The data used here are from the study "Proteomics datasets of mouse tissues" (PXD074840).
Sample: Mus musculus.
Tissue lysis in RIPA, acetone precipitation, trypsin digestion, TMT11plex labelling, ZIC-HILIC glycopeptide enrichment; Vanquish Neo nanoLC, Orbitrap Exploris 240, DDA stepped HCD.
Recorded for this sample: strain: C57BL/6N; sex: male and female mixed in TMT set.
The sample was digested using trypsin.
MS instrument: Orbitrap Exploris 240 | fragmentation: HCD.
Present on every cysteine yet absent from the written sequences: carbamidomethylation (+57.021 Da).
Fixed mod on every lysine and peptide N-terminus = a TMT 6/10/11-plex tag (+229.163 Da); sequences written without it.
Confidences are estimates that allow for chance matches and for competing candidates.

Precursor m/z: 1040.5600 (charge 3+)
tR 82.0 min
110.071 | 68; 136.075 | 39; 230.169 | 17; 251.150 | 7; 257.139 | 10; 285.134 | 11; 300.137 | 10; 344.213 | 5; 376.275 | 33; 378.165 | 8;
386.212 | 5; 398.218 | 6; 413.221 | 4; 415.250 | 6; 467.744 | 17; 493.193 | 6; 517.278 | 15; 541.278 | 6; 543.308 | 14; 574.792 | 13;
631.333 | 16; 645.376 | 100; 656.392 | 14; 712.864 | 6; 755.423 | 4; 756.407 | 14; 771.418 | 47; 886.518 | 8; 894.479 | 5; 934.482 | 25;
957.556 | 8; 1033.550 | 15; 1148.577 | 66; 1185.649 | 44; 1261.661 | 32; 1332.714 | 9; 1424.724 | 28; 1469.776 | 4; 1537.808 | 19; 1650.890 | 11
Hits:
* NAQLDYVDLYIIHFPMALQPGDK	0.99
Theoretical neutral mass: 3118.6567 Da
Matched intensity: 91%
Cleavages seen: 18 of 22
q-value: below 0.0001
Organism: Mus musculus
Order not fixed by the main ion series: P15-M16, L18-Q19, P20-D22
Identified fragments:
376.275,y1
645.376,y4
886.518,y6
957.556,y7
1185.649,y9
1332.714,y10
1469.776,y11
344.213,b1
415.250,b2
543.308,b3
656.392,b4
771.418,b5
934.482,b6
1033.550,b7
1148.577,b8
1261.661,b9
1424.724,b10
1537.808,b11
1650.890,b12
894.479,b13^2+
755.423,y5-H2O
756.407,y5-NH3
251.150,internal-IH
257.139,internal-HF-CO
285.134,internal-HF
300.137,internal-PMA
378.165,internal-DYV
398.218,internal-IHF
413.221,internal-PMAL
493.193,internal-DYVD
541.278,internal-PMALQ
110.071,Imm-H
136.075,Imm-Y
230.169,intact tag